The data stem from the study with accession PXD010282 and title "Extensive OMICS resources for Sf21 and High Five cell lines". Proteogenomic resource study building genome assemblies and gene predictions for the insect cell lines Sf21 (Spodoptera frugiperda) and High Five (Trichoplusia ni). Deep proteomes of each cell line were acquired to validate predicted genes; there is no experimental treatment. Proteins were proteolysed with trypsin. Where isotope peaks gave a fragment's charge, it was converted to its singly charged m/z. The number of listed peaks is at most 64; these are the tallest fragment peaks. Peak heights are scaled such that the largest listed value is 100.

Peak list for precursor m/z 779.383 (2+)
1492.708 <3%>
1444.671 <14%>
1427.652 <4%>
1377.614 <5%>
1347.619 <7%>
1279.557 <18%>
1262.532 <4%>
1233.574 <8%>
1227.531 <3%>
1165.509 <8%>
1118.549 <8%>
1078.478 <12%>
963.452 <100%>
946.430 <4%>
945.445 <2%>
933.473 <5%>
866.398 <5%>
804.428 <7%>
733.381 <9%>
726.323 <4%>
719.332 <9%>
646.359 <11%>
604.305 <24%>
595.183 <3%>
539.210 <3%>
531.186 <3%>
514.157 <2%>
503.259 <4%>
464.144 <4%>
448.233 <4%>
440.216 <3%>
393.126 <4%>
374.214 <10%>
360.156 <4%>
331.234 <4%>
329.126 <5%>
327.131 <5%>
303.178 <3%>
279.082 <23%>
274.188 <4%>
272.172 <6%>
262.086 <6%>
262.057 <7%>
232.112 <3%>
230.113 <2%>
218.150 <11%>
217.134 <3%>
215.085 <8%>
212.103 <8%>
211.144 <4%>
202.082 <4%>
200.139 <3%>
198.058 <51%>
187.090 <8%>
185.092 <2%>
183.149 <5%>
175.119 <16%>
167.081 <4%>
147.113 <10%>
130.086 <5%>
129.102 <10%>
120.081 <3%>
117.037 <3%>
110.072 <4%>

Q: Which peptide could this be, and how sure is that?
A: IPNN[Deamidated]GQEASPSMIAK 99%

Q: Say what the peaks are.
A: 1444.671 y14+, 1078.478 b11-H2O+, 218.150 y2+, 646.359 y6+, 147.113 y1+, 129.102 y1-H2O+, 1233.574 y12+, 1118.549 y11+, 804.428 y8+, 1347.619 y13+, 130.086 y1-NH3+, 327.131 int PNN[Deamidated], 933.473 y9+, 183.149 a2+, 1427.652 y14-NH3+, 331.234 y3+, 211.144 b2+, 440.216 b4+, 1227.531 b12+, 200.139 y2-H2O+

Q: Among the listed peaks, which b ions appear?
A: b2, b4 and b12.

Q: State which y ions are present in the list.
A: y1, y2, y3, y6, y8, y9, y11, y12, y13 and y14.

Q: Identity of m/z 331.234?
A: The ion at m/z 331.234 is y3+, corresponding to the last 3 residues (IAK), charge 1+.

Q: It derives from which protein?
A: gamma-glutamylcyclotransferase (LOC118275073, A0A9R0EPE5, Spodoptera frugiperda), residues 159 to 173.